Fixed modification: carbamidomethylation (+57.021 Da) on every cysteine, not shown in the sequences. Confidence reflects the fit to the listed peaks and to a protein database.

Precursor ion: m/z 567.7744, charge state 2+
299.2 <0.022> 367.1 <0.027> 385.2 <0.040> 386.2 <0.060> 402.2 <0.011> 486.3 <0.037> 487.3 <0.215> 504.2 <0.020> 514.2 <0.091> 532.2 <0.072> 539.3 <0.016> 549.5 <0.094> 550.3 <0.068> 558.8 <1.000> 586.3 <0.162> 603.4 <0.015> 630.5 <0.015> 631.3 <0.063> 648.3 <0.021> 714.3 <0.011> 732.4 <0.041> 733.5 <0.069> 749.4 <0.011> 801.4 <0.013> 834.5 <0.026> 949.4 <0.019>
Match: QGDTFVTSGGR(+10.01)
Posterior probability: 0.99
Elemental formula: C40[13C]6H73N11[15N]4O18
Calculated monoisotopic mass: 1133.5341 Da
Mass error: +0.2 ppm
Explained intensity: 82%
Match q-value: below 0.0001
Source protein: Phosphoribosylamine--glycine ligase (purD, P65895)
Annotation: 299.2 y3, 367.1 y7 2+, 385.2 b4-NH3, 386.2 y4, 402.2 b4, 487.3 y5, 532.2 b5-NH3, 558.8 parent-H2O 2+, 586.3 y6, 631.3 b6-NH3, 648.3 b6, 732.4 b7-NH3, 733.5 y7, 749.4 b7, 834.5 y8

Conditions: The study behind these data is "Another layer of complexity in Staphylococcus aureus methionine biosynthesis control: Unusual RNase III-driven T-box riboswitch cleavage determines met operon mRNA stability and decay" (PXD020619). Sampled organism(s): Staphylococcus aureus subsp. aureus str. Newman. Sample conditions: strain: Newman; material: cells; medium: chemically defined medium without methionine; treatment: methionine addition after methionine deprivation; dose: 10 mM methionine. Protein cleavage by trypsin. The fragment scans are low resolution (about ±0.5 m/z).